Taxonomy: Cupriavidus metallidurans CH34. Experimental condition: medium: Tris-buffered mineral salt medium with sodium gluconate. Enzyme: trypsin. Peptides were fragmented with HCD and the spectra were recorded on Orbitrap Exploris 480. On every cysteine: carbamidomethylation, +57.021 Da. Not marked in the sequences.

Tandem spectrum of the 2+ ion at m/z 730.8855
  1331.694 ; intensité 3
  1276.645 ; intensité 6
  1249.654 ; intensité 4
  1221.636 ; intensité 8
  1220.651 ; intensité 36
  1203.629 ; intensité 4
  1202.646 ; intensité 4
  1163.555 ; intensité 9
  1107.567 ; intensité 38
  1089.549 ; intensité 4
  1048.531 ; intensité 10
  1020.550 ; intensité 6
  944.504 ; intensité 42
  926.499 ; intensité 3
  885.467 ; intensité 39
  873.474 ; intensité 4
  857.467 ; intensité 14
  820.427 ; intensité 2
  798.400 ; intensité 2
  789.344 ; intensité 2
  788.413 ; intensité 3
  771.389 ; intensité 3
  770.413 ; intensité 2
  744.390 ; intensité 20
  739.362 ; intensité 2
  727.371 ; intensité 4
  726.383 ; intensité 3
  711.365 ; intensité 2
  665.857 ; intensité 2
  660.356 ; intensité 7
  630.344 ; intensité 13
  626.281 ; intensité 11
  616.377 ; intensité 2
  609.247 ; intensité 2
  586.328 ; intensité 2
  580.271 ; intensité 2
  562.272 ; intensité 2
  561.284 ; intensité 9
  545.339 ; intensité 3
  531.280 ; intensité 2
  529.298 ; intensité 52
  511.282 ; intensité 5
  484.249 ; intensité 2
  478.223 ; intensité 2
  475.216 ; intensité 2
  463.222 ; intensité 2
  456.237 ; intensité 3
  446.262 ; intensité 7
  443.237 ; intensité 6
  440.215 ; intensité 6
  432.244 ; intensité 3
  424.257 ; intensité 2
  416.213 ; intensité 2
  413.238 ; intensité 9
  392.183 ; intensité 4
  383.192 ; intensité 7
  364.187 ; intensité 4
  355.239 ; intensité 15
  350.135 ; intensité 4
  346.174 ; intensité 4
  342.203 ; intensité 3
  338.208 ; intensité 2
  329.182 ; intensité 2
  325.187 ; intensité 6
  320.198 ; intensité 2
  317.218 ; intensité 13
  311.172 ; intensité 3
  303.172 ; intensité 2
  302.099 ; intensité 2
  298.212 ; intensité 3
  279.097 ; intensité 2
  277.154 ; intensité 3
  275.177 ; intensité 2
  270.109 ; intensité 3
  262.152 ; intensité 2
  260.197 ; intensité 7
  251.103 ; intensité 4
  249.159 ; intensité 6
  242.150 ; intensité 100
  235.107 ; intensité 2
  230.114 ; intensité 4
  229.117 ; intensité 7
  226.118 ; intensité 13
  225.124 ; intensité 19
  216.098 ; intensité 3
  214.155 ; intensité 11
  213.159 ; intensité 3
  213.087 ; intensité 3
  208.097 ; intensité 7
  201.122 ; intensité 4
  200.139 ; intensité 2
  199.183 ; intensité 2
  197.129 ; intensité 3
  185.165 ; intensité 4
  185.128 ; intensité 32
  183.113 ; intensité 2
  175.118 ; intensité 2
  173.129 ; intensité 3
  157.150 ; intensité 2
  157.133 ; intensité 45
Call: AILDYPQVDADLK
Assignment confidence: confident, 99%
Modified residues: none
Chemical formula: C66H105N15O22
Monoisotopic mass: 1459.7559 Da
Matched intensity: 28%
Backbone bonds with an ion: 9 of 12
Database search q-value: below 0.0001
Protein: Phosphoenolpyruvate synthase (pps, Q1LNE0)
Order not shown by the fragments: A1-I2, A10-D11, L12-K13
Fragment annotation: 157.13 [a2]; 185.13 [b2]; 260.20 [y2]; 298.21 [b3]; 302.10 [internal-DAD]; 325.19 [internal-PQV]; 342.20 [internal-ILD]; 392.18 [internal-LDY]; 413.24 [b4]; 440.22 [internal-PQVD]; 443.24 [y8++]; 446.26 [y4]; 561.28 [y5]; 626.28 [internal-PQVDAD]; 660.36 [y6]; 771.39 [y7-NH3]; 788.41 [y7]; 885.47 [y8]; 1048.53 [y9]; 1163.56 [y10]; 1276.65 [y11]
Likely interfering peptide: VLTQFEQAGLLSR, 2+, precursor 731.40. Ions: 175.12 [y1]; 213.16 [b2]; 262.15 [y2]; 545.34 [y5]; 616.38 [y6]; 873.47 [y8]; 1020.55 [y9]; 1249.65 [y11]